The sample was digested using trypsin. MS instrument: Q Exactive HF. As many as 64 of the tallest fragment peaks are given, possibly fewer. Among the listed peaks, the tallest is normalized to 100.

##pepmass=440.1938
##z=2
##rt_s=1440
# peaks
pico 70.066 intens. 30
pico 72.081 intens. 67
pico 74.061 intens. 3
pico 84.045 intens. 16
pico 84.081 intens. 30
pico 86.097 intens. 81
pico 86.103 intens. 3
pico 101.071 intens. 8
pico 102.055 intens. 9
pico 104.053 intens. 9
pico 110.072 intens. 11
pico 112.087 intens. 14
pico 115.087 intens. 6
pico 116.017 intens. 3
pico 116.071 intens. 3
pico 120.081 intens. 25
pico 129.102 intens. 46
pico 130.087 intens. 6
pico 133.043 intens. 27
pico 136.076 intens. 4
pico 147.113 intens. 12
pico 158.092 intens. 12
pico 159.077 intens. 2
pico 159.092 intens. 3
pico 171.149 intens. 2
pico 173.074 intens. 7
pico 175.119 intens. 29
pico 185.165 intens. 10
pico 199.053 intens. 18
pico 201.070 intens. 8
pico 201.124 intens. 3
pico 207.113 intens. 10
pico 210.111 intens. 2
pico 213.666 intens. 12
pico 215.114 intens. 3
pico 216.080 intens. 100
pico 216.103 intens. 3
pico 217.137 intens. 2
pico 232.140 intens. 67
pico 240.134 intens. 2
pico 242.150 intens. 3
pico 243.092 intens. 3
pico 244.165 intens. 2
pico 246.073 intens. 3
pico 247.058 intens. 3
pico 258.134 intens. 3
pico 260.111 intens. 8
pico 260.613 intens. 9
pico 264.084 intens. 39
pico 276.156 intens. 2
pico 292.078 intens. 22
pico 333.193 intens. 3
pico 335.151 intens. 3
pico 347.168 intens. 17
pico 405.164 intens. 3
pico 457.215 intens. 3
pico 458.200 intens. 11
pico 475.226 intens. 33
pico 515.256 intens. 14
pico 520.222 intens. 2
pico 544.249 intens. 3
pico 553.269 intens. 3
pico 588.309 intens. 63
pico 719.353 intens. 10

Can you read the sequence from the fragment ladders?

Since the precursor at m/z 440.1938 has charge 2+, its neutral mass is 878.373 Da.

y series, C-terminal end first, starting from the mass of water plus a proton (19.018):
y1 175.119: +156.101 = R
y2 232.140: +57.021 = G
y3 347.168: +115.028 = D
y4 475.226: +128.058 = Q
y5 588.309: +113.083 = L/I
y6 719.353: +131.044 = M
Remainder from the last y ion to MH+: 160.03 = C(+57.02)

Series: b; read from: N-terminus; start: a proton (1.007):
b2 292.078: +291.071 = a gap consistent with C(+57.02) + M
b3 405.164: +113.086 = L/I

The sequence assigned to this spectrum is C(+57.02)MLQDGR, and its computed mass is 878.374 Da. The masses do not tell L from I, so that choice is not read from the ladders.

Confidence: 99%
Matched peaks:
* 84.045 = Q-NH3 immonium
* 86.097 = L/I immonium
* 101.071 = Q immonium
* 104.053 = M immonium
* 112.087 = R-NH3 immonium
* 133.043 = a1+
* 158.092 = y1-NH3+
* 175.119 = y1+
* 215.114 = y2-NH3+
* 232.140 = y2+
* 242.150 = int(LQ)
* 264.084 = a2+
* 292.078 = b2+
* 347.168 = y3+
* 405.164 = b3+
* 457.215 = y4-H2O+
* 458.200 = y4-NH3+
* 475.226 = y4+
* 588.309 = y5+
* 719.353 = y6+